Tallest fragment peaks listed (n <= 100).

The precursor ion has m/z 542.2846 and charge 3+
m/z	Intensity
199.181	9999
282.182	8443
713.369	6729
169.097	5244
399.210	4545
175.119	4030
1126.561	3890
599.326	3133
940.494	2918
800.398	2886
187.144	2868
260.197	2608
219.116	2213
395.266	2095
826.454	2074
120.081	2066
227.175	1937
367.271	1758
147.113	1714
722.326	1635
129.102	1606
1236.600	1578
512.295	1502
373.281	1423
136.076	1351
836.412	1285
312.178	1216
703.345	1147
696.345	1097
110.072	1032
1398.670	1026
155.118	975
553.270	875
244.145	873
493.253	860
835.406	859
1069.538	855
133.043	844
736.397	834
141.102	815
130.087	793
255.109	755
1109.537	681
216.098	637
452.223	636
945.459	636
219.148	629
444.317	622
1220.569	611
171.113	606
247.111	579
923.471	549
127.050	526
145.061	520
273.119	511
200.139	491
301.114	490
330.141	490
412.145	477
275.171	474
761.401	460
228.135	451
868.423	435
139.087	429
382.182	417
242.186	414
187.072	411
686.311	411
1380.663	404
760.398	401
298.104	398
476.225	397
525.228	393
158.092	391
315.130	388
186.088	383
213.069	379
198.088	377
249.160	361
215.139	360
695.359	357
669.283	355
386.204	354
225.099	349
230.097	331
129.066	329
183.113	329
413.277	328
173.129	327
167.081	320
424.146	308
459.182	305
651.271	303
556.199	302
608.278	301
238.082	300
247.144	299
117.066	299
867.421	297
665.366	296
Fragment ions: y1 (175.119) | y2 (312.178) | y3 (399.210) | y4 (512.295) | y5 (599.326) | y6 (713.369) | y7 (826.454) | y8 (940.494) | y9 (1069.538) | y10 (1126.561) | y13 (1398.670) | b2 (227.175) | y1-NH3 (158.092) | y3-NH3 (382.182) | y6-H2O (695.359) | y6-NH3 (696.345) | y8-NH3 (923.471) | y10-NH3 (1109.537) | y11-H2O (1236.600) | y13-H2O (1380.663) | a2 (199.181) | internal-GS-CO (117.066) | internal-GS-H2O (127.050) | internal-GS (145.061) | internal-IG (171.113) | internal-QG (186.088) | internal-GE (187.072) | internal-SQ-H2O (198.088) | internal-NI-CO (200.139) | internal-SQ (216.098) | internal-SH (225.099) | internal-NI (228.135) | internal-GSQ-H2O (255.109) | internal-GSQ (273.119) | internal-GEN (301.114) | internal-QGE (315.130) | internal-GSQG (330.141) | internal-IGSQ (386.204) | imm H (110.072)
First choice: IIGSQGENINSISHR
Reliability: secure, 99%
Competing matches: none in contention
Modified residues: none | Molecular formula: C67H113N23O24 | Calculated monoisotopic mass: 1623.8329 Da | Observed mass: 1623.832 Da

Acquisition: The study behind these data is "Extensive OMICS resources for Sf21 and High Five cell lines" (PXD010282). Species listed for the study: Spodoptera frugiperda and Trichoplusia ni. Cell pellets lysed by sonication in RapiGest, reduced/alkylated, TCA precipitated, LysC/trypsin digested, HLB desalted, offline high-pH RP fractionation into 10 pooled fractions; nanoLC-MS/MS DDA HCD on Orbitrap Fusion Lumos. Protease used: trypsin. Fragment m/z values are singly charged equivalents where a charge could be assigned, and as recorded otherwise.